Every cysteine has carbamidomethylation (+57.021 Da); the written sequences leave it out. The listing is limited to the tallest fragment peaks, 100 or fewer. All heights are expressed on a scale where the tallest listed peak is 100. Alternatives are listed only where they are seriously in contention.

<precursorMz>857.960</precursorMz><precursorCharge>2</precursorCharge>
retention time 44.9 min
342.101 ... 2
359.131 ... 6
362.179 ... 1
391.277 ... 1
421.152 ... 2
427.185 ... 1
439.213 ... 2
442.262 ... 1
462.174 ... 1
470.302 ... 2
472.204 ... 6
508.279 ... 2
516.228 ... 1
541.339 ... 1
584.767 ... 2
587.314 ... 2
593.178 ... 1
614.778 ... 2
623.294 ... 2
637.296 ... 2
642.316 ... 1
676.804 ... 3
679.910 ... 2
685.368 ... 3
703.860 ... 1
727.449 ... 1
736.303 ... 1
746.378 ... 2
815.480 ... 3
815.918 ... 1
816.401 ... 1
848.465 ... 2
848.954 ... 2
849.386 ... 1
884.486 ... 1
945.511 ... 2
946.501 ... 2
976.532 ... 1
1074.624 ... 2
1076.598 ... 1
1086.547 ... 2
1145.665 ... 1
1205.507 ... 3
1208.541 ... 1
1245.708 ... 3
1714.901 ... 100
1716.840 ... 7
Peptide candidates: {"DNEIVAKLFNELGPR": "90%"}
Mods: none | Chemical formula: C76H123N21O24 | Calculated mass: 1713.9050 Da | Backbone bonds with an ion: 4 of 14 | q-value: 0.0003 | Protein match: Large ribosomal subunit protein bL17 (rplQ, P0AG46) | Location: 72-86 | Residues whose order the peaks leave open: D1-I4, V5-A6, L8-F9, N10-R15
Assignments:
precursor: 1714.901
b4: 472.204
y6: 685.368
y8: 945.511
precursor-H2O(2+): 848.954
b6: 642.316

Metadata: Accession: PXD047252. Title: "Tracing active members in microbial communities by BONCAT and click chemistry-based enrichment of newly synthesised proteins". Species listed for the study: Saccharomyces cerevisiae and Escherichia coli str. K-12 substr. W3110. Sample conditions: extract: newly synthesised protein eluate (amino acid-blocked streptavidin beads). Proteolytic enzyme: trypsin. Instrument used: Bruker Daltonics timsTOF series.